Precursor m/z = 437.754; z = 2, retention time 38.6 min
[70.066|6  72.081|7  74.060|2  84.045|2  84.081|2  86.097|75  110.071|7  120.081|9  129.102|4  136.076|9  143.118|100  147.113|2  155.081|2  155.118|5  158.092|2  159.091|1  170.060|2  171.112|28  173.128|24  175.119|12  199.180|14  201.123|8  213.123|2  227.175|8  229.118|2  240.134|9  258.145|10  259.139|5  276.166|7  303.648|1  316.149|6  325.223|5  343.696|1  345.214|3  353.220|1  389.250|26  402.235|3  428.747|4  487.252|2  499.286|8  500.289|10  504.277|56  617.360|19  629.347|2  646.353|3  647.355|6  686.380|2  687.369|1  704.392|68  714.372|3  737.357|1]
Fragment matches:
175.12	y1 +R
276.17	y2 +T
389.25	y3 +I
504.28	y4 +D
617.36	y5 +L
704.39	y6 +S
171.11	b2 +GL
258.15	b3 +S
158.09	y1-NH3
259.14	y2-NH3
487.25	y4-NH3
686.38	y6-H2O
687.37	y6-NH3
343.70	y6-H2O²⁺
240.13	b3-H2O
353.22	b4-H2O
143.12	a2
428.75	precursor-H2O²⁺
173.13	LS-CO internal
201.12	LS internal
229.12	LD internal
316.15	SLD internal
74.06	imm(T)
86.10	imm(L/I)
Possible identities: {"GLSLDITR": "99%"}
Formula: C37H67N11O13
Calculated mass: 873.4920 Da
Explained intensity: 79%
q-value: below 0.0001
Species: Amycolatopsis mediterranei
Further peaks fit a co-eluting peptide: LLFPGPTK, charge 2, m/z 436.77; its peaks: y1 147.11, b2 227.18, y3 345.21, y4 402.24, y5 499.29, y6 646.35

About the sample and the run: Sample: Amycolatopsis mediterranei S699. Conditions of this sample: material: cells. The proteins underwent trypsin digestion. Instrument used: Q Exactive.